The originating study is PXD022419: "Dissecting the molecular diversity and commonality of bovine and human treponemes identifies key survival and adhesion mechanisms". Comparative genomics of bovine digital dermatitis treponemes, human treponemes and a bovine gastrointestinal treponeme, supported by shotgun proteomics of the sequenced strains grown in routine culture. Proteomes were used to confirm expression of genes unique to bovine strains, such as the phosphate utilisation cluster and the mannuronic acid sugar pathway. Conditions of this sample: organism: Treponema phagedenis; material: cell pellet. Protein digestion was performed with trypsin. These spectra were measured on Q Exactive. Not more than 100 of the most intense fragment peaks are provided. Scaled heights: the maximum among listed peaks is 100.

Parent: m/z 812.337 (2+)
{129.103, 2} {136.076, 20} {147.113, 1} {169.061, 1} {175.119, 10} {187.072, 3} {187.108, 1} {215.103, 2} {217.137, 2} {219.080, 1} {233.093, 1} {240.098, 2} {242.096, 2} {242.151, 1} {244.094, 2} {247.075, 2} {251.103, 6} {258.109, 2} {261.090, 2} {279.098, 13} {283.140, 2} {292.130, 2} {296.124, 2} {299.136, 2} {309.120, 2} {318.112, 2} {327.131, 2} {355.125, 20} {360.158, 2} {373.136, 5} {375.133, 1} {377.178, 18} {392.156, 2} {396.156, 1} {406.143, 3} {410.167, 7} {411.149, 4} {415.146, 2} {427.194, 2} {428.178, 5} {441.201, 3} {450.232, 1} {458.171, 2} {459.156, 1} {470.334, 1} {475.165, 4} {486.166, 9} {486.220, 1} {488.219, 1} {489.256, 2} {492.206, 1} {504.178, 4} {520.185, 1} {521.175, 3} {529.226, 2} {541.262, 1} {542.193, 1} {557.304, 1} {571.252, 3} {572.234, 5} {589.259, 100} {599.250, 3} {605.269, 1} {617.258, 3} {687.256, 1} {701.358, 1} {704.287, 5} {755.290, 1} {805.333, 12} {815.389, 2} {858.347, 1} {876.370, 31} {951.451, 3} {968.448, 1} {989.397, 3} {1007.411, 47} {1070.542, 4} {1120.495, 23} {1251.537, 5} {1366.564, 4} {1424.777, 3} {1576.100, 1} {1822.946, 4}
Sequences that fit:
#1 EGADMLMATDPDSDR: near certain, 99%
Molecular formula: C63H102N18O28S2
Intensity explained: 70%
Bonds covered: 12 of 14
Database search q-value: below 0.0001
From protein: Phospho-sugar mutase (pgcA, A0A0B7H150)
Stretches of unproven order: E1-G2, S13-D14
Peak identities: y1 (175.12), y3 (377.18), y4 (492.21), y5 (589.26), y6 (704.29), y7 (805.33), y8 (876.37), y9 (1007.41), y10 (1120.50), y11 (1251.54), y12 (1366.56), b2 (187.07), b3 (258.11), b4 (373.14), b5 (504.18), b6 (617.26), y5-18 (571.25), y5-17 (572.23), y6-17 (687.26), y9-18 (989.40), b2-18 (169.06), b3-18 (240.10), b4-18 (355.13), b5-18 (486.17), b6-18 (599.25), int. DM-28 (219.08), int. GAD (244.09), int. DM (247.08), int. ADM (318.11), int. DML (360.16), int. GADM (375.13), int. DPDS (415.15)